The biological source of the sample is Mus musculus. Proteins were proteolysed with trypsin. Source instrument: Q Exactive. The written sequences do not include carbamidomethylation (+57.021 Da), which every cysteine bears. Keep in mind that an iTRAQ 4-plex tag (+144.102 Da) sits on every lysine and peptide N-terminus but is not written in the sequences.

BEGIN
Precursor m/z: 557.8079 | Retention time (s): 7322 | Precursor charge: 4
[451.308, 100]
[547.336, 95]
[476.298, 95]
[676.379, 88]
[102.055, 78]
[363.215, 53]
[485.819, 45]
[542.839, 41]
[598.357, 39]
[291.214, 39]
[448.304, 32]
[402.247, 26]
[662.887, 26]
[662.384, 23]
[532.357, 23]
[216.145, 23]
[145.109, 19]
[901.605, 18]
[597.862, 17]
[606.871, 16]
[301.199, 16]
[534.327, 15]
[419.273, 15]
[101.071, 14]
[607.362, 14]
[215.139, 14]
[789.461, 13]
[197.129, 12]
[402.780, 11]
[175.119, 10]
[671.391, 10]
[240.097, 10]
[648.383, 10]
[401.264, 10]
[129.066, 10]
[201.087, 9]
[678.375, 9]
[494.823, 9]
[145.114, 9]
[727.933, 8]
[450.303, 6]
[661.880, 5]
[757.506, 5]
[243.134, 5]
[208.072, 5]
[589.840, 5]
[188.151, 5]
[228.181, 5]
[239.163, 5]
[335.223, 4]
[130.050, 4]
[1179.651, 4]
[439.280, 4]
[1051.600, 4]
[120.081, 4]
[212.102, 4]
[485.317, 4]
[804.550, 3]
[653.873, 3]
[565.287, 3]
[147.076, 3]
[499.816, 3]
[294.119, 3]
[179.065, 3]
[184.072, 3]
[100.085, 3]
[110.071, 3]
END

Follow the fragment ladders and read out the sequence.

The precursor ion (m/z 557.8079, charge 4+) has a neutral mass of 2227.202 Da.

Here is the y series, read from the C-terminus and starting from water plus a proton (19.018):
y1 291.214: +272.196 = K(+144.10)
y2 419.273: +128.059 = Q
y3 532.357: +113.084 = L/I
y4 804.550: +272.193 = K(+144.10)
y5 901.605: +97.055 = P
MH+ - last y ion: 1326.60 = residues not identified by this step

b-ion ladder, read starting at the N-terminus, from a single proton (1.007):
b1 216.145: +215.138 = A with the terminal +144.10
b2 363.215: +147.070 = F
b3 476.298: +113.083 = L/I
b4 547.336: +71.038 = A
b5 676.379: +129.043 = E
b6 789.461: +113.082 = L/I

Across the two ladders, b 789.461 to the complement of y 901.605: 538.15 = residues not identified by this step

Sequence with mass gaps: AFLAEL[538.15 Da]PKLQK. Each L may be isoleucine.

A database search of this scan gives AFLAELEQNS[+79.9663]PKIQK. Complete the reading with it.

The gap of 538.15 is EQNS[+79.9663], calculated 538.142.
Its calculated mass is 2227.198 Da, and the precursor gives 2227.202.

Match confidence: very strong, 99%
Matched peaks: 101.07 [Imm-Q] | 102.06 [Imm-E] | 120.08 [Imm-F] | 145.11 [cleaved tag] | 188.15 [a1] | 201.09 [AE internal] | 215.14 [EL-CO internal] | 216.15 [b1] | 243.13 [EL internal] | 291.21 [y1] | 335.22 [a2] | 363.22 [b2] | 401.26 [y2-H2O] | 402.25 [y2-NH3] | 402.78 [y4++] | 419.27 [y2] | 448.30 [a3] | 451.31 [y5++] | 476.30 [b3] | 485.82 [y6-H3PO4++] | 532.36 [y3] | 542.84 [y7-H3PO4++] | 547.34 [b4] | 606.87 [y8-H3PO4++] | 648.38 [a5] | 671.39 [y9-H3PO4++] | 676.38 [b5] | 727.93 [y10-H3PO4++] | 789.46 [b6] | 804.55 [y4] | 901.61 [y5]